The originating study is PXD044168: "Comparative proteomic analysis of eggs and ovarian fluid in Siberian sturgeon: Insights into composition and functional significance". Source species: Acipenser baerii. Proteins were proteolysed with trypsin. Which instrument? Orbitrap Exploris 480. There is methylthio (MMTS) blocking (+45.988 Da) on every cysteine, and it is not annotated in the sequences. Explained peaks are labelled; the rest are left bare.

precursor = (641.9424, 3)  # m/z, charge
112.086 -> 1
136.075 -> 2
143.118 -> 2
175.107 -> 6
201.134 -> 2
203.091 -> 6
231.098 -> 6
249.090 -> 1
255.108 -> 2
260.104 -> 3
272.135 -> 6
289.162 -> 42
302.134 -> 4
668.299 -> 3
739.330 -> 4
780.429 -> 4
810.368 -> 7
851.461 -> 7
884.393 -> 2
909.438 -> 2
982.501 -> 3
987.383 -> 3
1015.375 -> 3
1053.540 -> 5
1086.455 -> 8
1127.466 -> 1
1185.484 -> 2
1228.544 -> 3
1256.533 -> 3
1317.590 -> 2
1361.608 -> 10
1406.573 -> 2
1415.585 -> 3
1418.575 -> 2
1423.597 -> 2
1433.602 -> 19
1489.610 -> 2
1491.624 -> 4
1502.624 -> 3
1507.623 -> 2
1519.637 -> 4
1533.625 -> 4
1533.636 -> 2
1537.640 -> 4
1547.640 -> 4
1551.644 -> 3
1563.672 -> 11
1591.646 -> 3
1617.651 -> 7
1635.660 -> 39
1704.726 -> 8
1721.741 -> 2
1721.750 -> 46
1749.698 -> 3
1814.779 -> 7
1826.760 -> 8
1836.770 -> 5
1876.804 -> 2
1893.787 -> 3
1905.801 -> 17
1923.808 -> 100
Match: not identified